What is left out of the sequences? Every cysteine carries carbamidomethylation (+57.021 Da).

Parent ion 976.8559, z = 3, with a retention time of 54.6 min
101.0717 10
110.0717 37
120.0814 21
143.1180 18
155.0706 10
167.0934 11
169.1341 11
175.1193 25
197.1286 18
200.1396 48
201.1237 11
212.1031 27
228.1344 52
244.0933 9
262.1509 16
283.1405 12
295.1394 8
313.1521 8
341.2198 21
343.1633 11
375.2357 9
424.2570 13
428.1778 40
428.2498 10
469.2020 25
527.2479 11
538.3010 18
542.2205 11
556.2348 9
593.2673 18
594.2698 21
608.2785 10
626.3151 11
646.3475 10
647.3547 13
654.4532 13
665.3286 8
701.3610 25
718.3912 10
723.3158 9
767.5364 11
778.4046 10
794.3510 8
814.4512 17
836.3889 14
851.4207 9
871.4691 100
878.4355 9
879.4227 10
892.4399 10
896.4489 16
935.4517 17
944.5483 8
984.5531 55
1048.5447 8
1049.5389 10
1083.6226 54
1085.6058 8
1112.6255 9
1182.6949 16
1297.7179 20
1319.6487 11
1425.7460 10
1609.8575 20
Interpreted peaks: y1 at 175.1193, y2 at 262.1509, y3 at 375.2357, y4 at 538.3010, y5 at 701.3610, y6 at 814.4512, y7 at 871.4691, y8 at 984.5531, y9 at 1083.6226, y10 at 1182.6949, y11 at 1297.7179, y14 at 1609.8575, b2 at 228.1344, b3 at 341.2198, b4 at 428.2498, b9 at 896.4489, b9-H2O at 878.4355, b9-NH3 at 879.4227, a2 at 200.1396, internal PV-CO at 169.1341, internal PV at 197.1286, internal LS at 201.1237, internal NP at 212.1031, internal QD at 244.0933, internal PAN at 283.1405, internal PSQ-H2O at 295.1394, internal PSQ at 313.1521, internal QDV at 343.1633, internal PVIN at 424.2570, internal PSQD at 428.1778, internal PANGE at 469.2020, internal YYIS at 527.2479, internal PSQDVV at 626.3151, immonium Q at 101.0717
Putative peptide: NILSPANGEPVINPSQDVVLGLYYISR (prob. 99%)
Mods: none
Formula: C132H210N34O41
Theoretical neutral mass: 2927.5393 Da
Precursor mass error: +2.3 ppm
Bond coverage: 16 of 26
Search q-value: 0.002
Order not shown by the fragments: N1-I2, P5-E9, P10-N13, P14-Q16

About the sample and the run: The material is from Methylomonas sp. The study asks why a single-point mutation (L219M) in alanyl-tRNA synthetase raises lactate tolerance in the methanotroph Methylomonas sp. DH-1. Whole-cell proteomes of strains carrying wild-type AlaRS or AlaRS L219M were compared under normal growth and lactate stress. The sample: strain: DH-1; material: cells; medium: nitrate mineral salts medium with 20% methane. Proteins were digested with trypsin. The instrument in this experiment was Q Exactive Plus; ions were fragmented by HCD.